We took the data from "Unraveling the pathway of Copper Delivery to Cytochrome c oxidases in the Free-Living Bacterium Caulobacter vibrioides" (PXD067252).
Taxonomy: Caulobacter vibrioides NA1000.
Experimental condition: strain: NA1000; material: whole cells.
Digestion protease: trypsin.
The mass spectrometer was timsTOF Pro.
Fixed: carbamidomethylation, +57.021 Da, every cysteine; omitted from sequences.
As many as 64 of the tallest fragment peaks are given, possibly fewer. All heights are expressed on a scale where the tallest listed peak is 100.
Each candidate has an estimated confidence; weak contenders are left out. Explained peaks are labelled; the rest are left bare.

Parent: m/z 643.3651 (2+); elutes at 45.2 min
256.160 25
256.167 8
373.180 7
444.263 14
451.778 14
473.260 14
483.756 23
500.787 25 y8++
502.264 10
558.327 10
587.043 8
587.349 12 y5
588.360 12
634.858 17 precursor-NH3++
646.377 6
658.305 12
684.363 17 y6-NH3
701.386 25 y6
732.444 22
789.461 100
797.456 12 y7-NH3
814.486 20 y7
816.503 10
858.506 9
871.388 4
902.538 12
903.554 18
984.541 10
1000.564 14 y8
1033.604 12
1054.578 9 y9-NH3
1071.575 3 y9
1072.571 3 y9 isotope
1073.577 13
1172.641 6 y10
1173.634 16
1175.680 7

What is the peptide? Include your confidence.
ITAWLNDLLAR, 99%